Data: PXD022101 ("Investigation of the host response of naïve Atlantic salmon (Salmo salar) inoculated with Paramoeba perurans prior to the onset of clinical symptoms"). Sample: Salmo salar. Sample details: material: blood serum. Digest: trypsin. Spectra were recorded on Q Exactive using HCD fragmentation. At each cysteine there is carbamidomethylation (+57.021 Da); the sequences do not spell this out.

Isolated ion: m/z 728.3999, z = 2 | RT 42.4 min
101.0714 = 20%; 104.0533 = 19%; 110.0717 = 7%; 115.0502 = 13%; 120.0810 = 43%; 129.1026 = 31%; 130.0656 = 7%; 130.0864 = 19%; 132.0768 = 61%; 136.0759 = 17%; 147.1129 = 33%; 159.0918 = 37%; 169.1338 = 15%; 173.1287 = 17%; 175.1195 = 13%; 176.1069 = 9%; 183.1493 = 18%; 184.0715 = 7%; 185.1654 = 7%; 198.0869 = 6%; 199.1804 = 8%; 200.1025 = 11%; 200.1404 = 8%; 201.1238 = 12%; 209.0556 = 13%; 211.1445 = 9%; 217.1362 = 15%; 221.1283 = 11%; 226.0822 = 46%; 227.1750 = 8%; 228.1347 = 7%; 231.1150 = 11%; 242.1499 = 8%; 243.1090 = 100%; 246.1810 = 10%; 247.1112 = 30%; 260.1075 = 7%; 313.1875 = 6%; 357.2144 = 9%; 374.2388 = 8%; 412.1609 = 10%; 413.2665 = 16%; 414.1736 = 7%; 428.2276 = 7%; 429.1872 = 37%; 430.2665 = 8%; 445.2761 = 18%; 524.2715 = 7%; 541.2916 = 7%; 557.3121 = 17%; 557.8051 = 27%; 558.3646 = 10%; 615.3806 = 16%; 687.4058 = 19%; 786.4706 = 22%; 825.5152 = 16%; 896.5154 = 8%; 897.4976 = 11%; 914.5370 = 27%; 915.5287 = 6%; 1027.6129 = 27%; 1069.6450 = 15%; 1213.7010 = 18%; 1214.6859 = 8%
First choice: NQWLQVELAQVK [99%]
Modified residues: none
Organism: Salmo salar
Ion assignments:
Q immonium	101.0714
y1-H2O	129.1026
y1-NH3	130.0864
y1	147.1129
W immonium	159.0918
int(AQ)	200.1025
int(QV-CO)	200.1404
b2-NH3	226.0822
int(QV)	228.1347
int(LQ)	242.1499
b2	243.1090
y2	246.1810
int(LAQ)	313.1875
y3-NH3	357.2144
y3	374.2388
b3-NH3	412.1609
int(QWL)	428.2276
b3	429.1872
y4	445.2761
y5	558.3646
y6	687.4058
y7	786.4706
y8-H2O	896.5154
y8-NH3	897.4976
y8	914.5370
y9	1027.6129
y10	1213.7010